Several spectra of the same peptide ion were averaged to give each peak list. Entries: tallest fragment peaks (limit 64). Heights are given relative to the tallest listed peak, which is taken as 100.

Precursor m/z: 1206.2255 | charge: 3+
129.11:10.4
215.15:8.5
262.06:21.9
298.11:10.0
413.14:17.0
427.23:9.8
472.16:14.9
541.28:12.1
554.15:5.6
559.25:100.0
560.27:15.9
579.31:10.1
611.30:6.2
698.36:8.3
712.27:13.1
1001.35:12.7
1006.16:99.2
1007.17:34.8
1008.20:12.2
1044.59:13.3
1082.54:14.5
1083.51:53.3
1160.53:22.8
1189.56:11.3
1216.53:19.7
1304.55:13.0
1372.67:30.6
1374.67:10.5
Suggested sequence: PSEASLAEESVSTNGQQIEQEVSGDSVPSDPSIDK (0.60)
Fragment matches:
262.06: y2
559.25: y5
1044.59: y10
1216.53: y12
472.16: b5
1001.35: b10
129.11: y1-H2O
541.28: y5-H2O
1082.54: b11-H2O
1374.67: a14
560.27: y5 13C

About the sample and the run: Derived from Zea mays. Fragment ions were generated by HCD. MS2 resolution: low (0.5 m/z tolerance).